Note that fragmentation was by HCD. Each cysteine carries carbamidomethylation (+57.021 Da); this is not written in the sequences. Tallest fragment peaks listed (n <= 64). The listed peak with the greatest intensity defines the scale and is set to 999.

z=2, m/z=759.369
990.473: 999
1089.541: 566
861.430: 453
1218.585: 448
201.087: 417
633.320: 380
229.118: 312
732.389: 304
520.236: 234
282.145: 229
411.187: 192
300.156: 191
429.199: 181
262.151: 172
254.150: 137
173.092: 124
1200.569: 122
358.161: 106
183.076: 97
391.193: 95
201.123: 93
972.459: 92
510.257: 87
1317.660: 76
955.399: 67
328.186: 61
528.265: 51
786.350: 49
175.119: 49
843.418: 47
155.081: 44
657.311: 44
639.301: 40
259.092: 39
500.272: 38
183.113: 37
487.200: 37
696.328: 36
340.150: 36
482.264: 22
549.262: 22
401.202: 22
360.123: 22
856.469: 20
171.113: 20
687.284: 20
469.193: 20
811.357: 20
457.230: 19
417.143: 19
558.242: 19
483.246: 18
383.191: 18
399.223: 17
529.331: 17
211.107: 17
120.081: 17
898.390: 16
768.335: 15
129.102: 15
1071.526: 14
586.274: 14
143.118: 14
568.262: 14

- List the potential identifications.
  EAVEVEEVIEESR (99%)

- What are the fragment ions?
  y1: 175.119
y2: 262.151
y3: 391.193
y4: 520.236
y5: 633.320
y6: 732.389
y7: 861.430
y8: 990.473
y9: 1089.541
y10: 1218.585
y11: 1317.660
b2: 201.087
b3: 300.156
b4: 429.199
b5: 528.265
b6: 657.311
b7: 786.350
y7-H2O: 843.418
y8-H2O: 972.459
y9-H2O: 1071.526
y10-H2O: 1200.569
b2-H2O: 183.076
b3-H2O: 282.145
b4-H2O: 411.187
b5-H2O: 510.257
b6-H2O: 639.301
b7-H2O: 768.335
a2: 173.092
a4: 401.202
a5: 500.272
internal-AV-CO: 143.118
internal-AV: 171.113
internal-VE-CO: 201.123
internal-VE-H2O: 211.107
internal-VE: 229.118
internal-EE: 259.092
internal-VEV: 328.186
internal-EVE-H2O: 340.150
internal-EVE: 358.161
internal-AVEV: 399.223
internal-VEVE: 457.230
internal-EVEE: 487.200

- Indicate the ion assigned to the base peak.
  m/z 990.473 represents y8, namely the last 8 residues (EEVIEESR), charge 1+.